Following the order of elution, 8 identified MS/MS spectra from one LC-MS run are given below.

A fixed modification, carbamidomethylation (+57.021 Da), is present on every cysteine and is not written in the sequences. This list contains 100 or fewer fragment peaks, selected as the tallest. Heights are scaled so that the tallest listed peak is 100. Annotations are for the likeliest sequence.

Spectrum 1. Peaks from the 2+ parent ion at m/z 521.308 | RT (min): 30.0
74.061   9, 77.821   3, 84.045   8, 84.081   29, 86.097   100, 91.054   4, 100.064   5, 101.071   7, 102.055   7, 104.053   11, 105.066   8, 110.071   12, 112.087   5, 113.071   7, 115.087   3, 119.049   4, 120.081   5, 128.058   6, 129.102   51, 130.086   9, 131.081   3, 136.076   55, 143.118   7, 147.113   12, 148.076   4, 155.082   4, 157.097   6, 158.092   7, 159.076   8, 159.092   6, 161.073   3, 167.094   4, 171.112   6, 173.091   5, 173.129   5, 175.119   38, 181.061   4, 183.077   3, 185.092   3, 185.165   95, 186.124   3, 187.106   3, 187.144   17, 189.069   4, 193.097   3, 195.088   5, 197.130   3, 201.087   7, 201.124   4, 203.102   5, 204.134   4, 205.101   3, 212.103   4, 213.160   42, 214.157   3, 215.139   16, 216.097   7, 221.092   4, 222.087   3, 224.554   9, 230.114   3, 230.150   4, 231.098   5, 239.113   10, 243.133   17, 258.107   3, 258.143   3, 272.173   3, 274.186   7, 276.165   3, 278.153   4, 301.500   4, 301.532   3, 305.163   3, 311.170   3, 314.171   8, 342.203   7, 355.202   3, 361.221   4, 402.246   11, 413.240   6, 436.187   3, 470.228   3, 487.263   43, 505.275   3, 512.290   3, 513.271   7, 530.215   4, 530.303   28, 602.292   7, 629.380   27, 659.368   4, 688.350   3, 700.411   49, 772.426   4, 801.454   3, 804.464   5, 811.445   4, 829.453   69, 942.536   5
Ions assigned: 175.119 (y1), 274.186 (y2), 402.246 (y3), 530.303 (y4), 629.380 (y5), 700.411 (y6), 829.453 (y7), 942.536 (y8), 213.160 (b2), 342.203 (b3), 413.240 (b4), 158.092 (y1-NH3), 512.290 (y4-H2O), 811.445 (y7-H2O), 185.165 (a2), 143.118 (int(AV-CO)), 171.112 (int(AV)), 173.091 (int(EA-CO)), 183.077 (int(EA-H2O)), 201.087 (int(EA)), 215.139 (int(LE-CO)), 243.133 (int(LE)), 314.171 (int(LEA)), 84.045 (imm E-H2O), 86.097 (imm L/I), 101.071 (imm Q), 102.055 (imm E), 112.087 (imm R-NH3)
Candidate peptides:
  VLEAVQQVR, confident, 99%

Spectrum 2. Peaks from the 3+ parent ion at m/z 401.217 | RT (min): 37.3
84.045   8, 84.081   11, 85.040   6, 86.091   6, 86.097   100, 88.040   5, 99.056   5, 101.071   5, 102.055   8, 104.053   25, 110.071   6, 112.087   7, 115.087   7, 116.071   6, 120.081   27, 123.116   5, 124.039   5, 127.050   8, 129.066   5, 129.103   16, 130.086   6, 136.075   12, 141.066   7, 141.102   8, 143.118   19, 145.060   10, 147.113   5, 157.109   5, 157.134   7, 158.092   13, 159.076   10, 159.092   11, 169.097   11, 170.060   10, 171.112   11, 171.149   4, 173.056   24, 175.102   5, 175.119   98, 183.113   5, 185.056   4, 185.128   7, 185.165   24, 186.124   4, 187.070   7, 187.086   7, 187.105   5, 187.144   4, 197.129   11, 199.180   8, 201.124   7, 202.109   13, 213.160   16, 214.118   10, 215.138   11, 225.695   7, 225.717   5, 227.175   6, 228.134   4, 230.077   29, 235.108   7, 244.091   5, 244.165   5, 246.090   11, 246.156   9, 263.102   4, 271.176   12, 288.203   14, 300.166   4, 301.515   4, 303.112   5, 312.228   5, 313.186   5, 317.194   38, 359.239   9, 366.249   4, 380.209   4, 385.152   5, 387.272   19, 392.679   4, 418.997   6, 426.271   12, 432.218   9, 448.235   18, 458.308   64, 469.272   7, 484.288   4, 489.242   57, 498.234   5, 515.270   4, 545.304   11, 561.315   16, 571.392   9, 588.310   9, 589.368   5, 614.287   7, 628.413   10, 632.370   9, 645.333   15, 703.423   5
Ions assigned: 175.119 (y1), 246.156 (y2), 317.194 (y3), 432.218 (y4), 489.242 (y5), 588.310 (y6), 645.333 (y7), 213.160 (b2), 312.228 (b3), 426.271 (b4), 157.109 (y1-H2O), 158.092 (y1-NH3), 300.166 (y3-NH3), 185.165 (a2), 214.118 (int(GVG)), 244.091 (int(GDA)), 303.112 (int(NMG)), 313.186 (int(VVN)), 86.097 (imm L/I), 88.040 (imm D), 104.053 (imm M), 112.087 (imm R-NH3)
Candidate peptides:
  IVVNMGVGDAAR, confident, 99%

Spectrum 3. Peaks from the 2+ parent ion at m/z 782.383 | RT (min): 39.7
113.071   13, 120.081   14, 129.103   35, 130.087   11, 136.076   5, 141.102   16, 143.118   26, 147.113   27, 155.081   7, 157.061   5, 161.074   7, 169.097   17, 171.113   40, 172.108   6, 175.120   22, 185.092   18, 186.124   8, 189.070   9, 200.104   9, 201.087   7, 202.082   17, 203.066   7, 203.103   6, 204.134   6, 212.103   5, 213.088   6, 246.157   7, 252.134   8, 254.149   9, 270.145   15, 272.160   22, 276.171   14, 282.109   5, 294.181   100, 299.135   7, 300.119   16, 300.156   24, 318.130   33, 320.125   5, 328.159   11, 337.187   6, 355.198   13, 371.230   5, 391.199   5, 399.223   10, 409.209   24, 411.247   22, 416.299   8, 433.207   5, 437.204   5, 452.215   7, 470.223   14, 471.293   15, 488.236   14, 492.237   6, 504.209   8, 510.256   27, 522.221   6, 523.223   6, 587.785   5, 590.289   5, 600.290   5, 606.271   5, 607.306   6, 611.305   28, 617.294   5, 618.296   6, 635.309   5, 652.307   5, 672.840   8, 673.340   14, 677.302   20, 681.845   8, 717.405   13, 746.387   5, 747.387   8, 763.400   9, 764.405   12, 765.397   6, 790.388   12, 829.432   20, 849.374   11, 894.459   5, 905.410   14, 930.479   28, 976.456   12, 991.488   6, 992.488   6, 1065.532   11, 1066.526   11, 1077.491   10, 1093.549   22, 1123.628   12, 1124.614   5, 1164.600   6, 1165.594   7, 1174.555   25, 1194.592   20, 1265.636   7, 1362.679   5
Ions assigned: 175.120 (y1), 411.247 (y3), 673.340 (y5), 829.432 (y7), 930.479 (y8), 1093.549 (y9), 1194.592 (y10), 1265.636 (y11), 1362.679 (y12), 681.845 (y12(2+)), 202.082 (b2), 299.135 (b3), 672.840 (y12-H2O(2+)), 282.109 (b3-NH3), 120.081 (imm F), 136.076 (imm Y)
Candidate peptides:
  SNPATYTGVFDHVR, confident, 99%
Another precursor seems to contribute: VAEVVGNFDTDLRK, charge 2, m/z 781.91; its peaks: 147.113 (y1), 171.113 (b2), 300.156 (b3), 399.223 (b4), 416.299 (y3), 1065.532 (y9), 1164.600 (y10)

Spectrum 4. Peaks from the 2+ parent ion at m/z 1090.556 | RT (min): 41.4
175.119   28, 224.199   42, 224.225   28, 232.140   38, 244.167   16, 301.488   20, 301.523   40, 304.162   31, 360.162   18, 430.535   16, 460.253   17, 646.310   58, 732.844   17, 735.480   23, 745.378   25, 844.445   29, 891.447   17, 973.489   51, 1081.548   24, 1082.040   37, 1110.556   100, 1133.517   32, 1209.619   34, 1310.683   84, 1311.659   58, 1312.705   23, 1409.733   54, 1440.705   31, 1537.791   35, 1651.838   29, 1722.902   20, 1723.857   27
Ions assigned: 175.119 (y1), 232.140 (y2), 460.253 (y4), 646.310 (y6), 745.378 (y7), 844.445 (y8), 973.489 (y9), 1110.556 (y10), 1209.619 (y11), 1310.683 (y12), 1409.733 (y13), 1537.791 (y14), 1651.838 (y15), 1722.902 (y16), 1081.548 (prec-H2O(2+)), 1082.040 (prec-NH3(2+))
Candidate peptides:
  DKDVANQVTVHEVVGEVEGR, confident, 99%

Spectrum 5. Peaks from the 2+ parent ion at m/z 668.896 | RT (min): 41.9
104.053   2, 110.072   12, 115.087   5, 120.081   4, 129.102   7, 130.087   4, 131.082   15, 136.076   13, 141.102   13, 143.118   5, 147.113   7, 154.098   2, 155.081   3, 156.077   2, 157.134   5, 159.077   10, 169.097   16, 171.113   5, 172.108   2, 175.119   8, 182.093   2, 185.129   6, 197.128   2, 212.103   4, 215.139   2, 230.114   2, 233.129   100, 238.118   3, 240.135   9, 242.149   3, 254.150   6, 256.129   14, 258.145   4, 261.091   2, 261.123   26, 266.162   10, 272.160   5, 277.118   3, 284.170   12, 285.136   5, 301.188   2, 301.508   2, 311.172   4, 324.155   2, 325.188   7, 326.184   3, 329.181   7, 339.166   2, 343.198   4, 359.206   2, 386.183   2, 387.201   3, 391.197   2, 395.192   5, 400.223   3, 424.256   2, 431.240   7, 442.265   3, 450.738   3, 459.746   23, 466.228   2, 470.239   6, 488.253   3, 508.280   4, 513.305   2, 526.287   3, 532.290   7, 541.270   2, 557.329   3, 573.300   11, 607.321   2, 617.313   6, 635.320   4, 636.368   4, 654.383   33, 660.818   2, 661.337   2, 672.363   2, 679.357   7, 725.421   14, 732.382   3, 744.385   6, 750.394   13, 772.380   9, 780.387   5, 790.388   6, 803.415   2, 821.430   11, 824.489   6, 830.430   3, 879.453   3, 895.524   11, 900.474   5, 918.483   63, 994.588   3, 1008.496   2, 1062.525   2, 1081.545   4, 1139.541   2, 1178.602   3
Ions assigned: 147.113 (y1), 557.329 (y5), 654.383 (y6), 725.421 (y7), 824.489 (y8), 895.524 (y9), 994.588 (y10), 185.129 (b2), 272.160 (b3), 343.198 (b4), 442.265 (b5), 513.305 (b6), 129.102 (y1-H2O), 130.087 (y1-NH3), 636.368 (y6-H2O), 254.150 (b3-H2O), 325.188 (b4-H2O), 424.256 (b5-H2O), 157.134 (a2)
Candidate peptides:
  LASAVAVAPPEALK, confident, 99%

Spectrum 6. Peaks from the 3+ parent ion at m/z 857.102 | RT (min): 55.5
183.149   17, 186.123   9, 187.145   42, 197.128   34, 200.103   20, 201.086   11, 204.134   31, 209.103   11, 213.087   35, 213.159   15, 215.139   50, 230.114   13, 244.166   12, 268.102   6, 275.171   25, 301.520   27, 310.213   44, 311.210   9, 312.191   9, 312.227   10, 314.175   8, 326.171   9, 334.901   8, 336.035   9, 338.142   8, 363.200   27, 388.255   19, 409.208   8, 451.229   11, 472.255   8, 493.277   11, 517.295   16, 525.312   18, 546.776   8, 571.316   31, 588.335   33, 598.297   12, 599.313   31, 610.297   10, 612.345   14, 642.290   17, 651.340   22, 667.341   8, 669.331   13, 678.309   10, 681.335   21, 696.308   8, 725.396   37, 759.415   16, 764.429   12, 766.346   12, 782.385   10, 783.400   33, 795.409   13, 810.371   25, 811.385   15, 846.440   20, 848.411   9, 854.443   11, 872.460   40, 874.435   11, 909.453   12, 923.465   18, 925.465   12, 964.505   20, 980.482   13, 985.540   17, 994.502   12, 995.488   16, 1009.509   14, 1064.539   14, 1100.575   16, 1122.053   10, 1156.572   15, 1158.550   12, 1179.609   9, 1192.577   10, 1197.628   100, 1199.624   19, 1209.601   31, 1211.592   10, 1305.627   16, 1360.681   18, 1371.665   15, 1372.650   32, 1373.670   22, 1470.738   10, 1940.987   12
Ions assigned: 204.134 (y2), 275.171 (y3), 388.255 (y4), 517.295 (y5), 588.335 (y6), 725.396 (y7), 363.200 (y7(2+)), 872.460 (y8), 985.540 (y9), 493.277 (y9(2+)), 1100.575 (y10), 1197.628 (y11), 599.313 (y11(2+)), 1360.681 (y12), 795.409 (y14(2+)), 874.435 (y16(2+)), 215.139 (b2), 571.316 (b5), 909.453 (b8), 980.482 (b9), 1209.601 (b11), 1372.650 (b12), 186.123 (y2-H2O), 854.443 (y8-H2O), 1179.609 (y11-H2O), 1470.738 (y13-H2O), 197.128 (b2-H2O), 310.213 (b3-H2O), 1192.577 (b11-NH3), 187.145 (a2), 201.086 (int(AE)), 209.103 (int(HA)), 213.087 (int(PD)), 230.114 (int(TQ)), 326.171 (int(PDI)), 338.142 (int(HAE)), 451.229 (int(HAEI)), 610.297 (int(PDIFH)), 681.335 (int(PDIFHA))
Candidate peptides:
  LTIWGNHSATQYPDIFHAEIAGK, confident, 99%

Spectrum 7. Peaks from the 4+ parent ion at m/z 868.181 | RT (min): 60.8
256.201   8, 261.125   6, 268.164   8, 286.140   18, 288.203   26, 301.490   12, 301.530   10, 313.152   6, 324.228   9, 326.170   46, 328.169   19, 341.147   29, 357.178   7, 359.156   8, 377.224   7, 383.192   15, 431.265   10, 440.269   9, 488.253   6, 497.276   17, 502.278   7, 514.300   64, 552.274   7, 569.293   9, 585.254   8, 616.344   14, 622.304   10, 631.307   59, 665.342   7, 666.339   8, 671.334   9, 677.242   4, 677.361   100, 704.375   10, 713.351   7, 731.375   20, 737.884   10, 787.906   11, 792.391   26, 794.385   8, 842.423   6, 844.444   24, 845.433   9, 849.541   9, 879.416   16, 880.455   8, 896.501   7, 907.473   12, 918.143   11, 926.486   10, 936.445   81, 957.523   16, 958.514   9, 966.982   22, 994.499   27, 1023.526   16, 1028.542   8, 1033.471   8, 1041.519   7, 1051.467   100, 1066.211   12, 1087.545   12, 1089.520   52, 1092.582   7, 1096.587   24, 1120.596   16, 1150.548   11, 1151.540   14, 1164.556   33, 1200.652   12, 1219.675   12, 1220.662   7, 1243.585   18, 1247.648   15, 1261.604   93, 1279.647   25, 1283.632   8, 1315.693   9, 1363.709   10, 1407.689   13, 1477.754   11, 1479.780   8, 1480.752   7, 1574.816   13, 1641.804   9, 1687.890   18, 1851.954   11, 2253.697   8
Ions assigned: 288.203 (y2), 514.300 (y4), 677.361 (y5), 792.391 (y6), 879.416 (y7), 936.445 (y8), 1051.467 (y9), 1164.556 (y10), 1261.604 (y11), 631.307 (y11(2+)), 359.156 (b4), 569.293 (b6), 1089.520 (b11), 966.982 (b19(2+)), 1023.526 (b20(2+)), 845.433 (b24(3+)), 497.276 (y4-NH3), 1033.471 (y9-H2O), 1243.585 (y11-H2O), 622.304 (y11-H2O(2+)), 341.147 (b4-H2O), 261.125 (int(YP)), 268.164 (int(PLG)), 286.140 (int(LDG)), 326.170 (int(PLD)), 328.169 (int(PMV)), 383.192 (int(PLDG)), 488.253 (int(PLGGY)), 585.254 (int(PLDGSD)), 616.344 (int(PLGGYK))
Candidate peptides:
  GATEPLGGYKDPKPMVFSGLYPLDGSDYPELR, fairly confident, 90%

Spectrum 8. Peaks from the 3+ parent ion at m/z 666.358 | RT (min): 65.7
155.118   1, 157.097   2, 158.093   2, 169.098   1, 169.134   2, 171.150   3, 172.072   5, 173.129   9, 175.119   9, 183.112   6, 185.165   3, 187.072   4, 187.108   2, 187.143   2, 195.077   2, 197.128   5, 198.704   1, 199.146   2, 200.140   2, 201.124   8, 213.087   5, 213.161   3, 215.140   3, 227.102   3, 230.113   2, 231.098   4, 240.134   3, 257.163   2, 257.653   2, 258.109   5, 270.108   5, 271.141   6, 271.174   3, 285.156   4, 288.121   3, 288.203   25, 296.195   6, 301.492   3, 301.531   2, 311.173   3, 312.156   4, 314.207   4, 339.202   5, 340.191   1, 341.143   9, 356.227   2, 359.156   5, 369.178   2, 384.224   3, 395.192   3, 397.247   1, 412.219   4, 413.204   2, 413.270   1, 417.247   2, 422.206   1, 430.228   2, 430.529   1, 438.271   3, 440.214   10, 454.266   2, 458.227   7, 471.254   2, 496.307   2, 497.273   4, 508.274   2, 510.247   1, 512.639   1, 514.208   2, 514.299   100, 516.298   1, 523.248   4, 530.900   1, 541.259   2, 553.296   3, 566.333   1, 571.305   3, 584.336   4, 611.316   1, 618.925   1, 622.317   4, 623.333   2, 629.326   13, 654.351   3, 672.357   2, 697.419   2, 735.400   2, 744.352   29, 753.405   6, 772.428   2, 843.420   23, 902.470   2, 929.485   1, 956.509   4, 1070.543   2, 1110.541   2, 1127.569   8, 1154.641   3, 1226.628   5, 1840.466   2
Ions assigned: 175.119 (y1), 288.203 (y2), 417.247 (y3), 514.299 (y4), 257.653 (y4(2+)), 629.326 (y5), 744.352 (y6), 843.420 (y7), 956.509 (y8), 1070.543 (y9), 1127.569 (y10), 1226.628 (y11), 258.109 (b3), 359.156 (b4), 458.227 (b5), 571.305 (b6), 672.357 (b7), 1154.641 (b12), 158.093 (y1-NH3), 271.174 (y2-NH3), 497.273 (y4-NH3), 611.316 (y5-H2O), 413.204 (y7-H2O(2+)), 1110.541 (y10-NH3), 341.143 (b4-H2O), 440.214 (b5-H2O), 553.296 (b6-H2O), 654.351 (b7-H2O), 230.113 (a3), 430.228 (a5), 157.097 (int(VG)), 171.150 (int(VV-CO)), 172.072 (int(GN)), 173.129 (int(TV-CO)), 183.112 (int(TV-H2O)), 185.165 (int(VI-CO)), 187.072 (int(GE)), 187.143 (int(IT-CO)), 197.128 (int(IT-H2O)), 199.146 (int(VV)), 201.124 (int(TV)), 213.087 (int(DP)), 213.161 (int(VI)), 215.140 (int(IT)), 227.102 (int(PE)), 231.098 (int(ET)), 270.108 (int(GET-H2O)), 271.141 (int(VGN)), 285.156 (int(GNL)), 288.121 (int(GET)), 296.195 (int(TVI-H2O)), 314.207 (int(TVI)), 384.224 (int(VGNL))
Candidate peptides:
  AGETVITVVGNLVDDPELR, confident, 99%

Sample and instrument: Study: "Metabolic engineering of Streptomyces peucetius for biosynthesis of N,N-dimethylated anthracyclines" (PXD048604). Source organism: Streptomyces peucetius subsp. caesius. Cleavage enzyme: trypsin. Data were collected with HCD fragmentation on Q Exactive HF.